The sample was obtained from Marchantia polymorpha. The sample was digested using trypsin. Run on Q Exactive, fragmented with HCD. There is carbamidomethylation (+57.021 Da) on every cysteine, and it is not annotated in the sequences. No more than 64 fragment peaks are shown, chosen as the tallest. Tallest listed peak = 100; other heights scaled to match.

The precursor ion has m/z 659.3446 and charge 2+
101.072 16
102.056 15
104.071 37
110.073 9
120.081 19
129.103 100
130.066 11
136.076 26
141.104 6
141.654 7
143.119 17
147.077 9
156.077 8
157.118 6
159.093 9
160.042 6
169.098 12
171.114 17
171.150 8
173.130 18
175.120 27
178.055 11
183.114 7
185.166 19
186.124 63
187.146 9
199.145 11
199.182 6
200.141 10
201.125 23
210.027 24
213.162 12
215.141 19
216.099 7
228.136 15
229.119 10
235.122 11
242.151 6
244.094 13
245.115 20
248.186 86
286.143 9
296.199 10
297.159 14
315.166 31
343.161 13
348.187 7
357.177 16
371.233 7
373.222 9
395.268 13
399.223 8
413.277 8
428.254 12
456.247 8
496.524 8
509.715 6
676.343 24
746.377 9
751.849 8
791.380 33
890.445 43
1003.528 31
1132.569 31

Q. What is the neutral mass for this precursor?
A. It is 1316.675 Da, since (m/z − 1.00728) × 2 gives that value.

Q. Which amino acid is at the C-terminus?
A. The residue is arginine (R).

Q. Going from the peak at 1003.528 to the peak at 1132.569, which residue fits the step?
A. The gap is 129.041, which matches glutamate (E), residue mass 129.043.

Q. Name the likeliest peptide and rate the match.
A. GKEIVDLCLDR
Posterior probability: 99%

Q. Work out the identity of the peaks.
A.
175.120,y1
676.343,y5
791.380,y6
890.445,y7
1003.528,y8
1132.569,y9
186.124,b2
315.166,b3
428.254,b4
169.098,b2-NH3
297.159,b3-H2O
371.233,internal-KEI
102.056,immonium E

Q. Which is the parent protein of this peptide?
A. Tubulin alpha chain (AXG93_3042s1030, A0A176VU08), residues 111 to 121; number of other genes with the same peptide: 7.

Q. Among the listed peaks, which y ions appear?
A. y1, y5, y6, y7, y8 and y9.

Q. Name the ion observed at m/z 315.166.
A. That peak, m/z 315.166, is b3: the first 3 residues (GKE), charge 1+.